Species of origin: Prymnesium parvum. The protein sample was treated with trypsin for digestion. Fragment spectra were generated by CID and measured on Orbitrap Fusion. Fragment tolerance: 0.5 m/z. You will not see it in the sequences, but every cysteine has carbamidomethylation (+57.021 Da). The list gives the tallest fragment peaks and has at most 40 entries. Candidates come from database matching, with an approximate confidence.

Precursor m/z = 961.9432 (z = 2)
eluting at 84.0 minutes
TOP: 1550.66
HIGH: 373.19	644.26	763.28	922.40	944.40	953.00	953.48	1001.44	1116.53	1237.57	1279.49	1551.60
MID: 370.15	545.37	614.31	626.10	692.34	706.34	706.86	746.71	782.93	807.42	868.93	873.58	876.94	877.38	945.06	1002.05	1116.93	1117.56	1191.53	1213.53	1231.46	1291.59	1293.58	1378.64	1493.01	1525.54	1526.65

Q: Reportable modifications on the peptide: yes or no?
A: Nope.

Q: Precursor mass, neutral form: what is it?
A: The m/z less the proton mass (1.00728), all multiplied by 2, is 1921.872 Da.

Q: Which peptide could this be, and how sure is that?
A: GLGGIFFDDQNDRDPEK 99%

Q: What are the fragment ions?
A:
a(5): 370.15
y(3): 373.19
b(6): 545.37
y(5): 644.26
b(7): 692.34
y(12)++: 763.28
b(8): 807.42
y(7): 873.58
y(15)++: 877.38
b(9): 922.40
precursor-H2O++: 953.00
y(8): 1001.44
y(9): 1116.53
y(10)-H2O: 1213.53
y(10): 1231.46
b(12): 1279.49
y(11): 1378.64
y(12): 1525.54
y(12) isotope: 1526.65
b(14): 1550.66
b(14) isotope: 1551.60